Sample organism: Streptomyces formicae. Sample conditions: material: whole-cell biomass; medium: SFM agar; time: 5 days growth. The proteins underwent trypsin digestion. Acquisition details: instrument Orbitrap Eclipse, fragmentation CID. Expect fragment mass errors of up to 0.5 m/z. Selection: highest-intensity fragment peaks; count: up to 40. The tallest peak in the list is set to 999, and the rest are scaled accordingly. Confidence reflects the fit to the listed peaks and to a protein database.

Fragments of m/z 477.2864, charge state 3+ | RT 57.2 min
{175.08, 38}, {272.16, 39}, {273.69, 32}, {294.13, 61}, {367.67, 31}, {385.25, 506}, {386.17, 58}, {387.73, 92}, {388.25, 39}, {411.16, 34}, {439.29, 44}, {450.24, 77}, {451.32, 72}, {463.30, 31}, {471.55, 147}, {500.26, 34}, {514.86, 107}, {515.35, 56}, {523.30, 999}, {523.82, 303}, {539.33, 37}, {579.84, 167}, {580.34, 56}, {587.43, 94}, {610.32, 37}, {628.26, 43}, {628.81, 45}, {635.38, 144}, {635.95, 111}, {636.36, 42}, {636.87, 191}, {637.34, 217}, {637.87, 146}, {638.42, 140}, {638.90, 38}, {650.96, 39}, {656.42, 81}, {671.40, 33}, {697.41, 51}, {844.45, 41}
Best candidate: [TMTpro]-QLVERDLPR, probability 99%
PTMs: a TMTpro tag on the N-terminus
Calculated mass: 1428.8374 Da
Share of listed intensity explained: 47%
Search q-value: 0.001
Protein: ATP-dependent DNA helicase (J4032_09145, A0ABY3WGI3)
Protein positions: 79-87
Organism: Streptomyces formicae
Annotation:
m/z 175.08: y1
m/z 272.16: y2
m/z 385.25: y3
m/z 500.26: y4
m/z 656.42: y5
m/z 387.73: b4^2+
m/z 523.30: b6^2+
m/z 579.84: b7^2+
m/z 471.55: precursor-18^3+
m/z 386.17: y3 iso1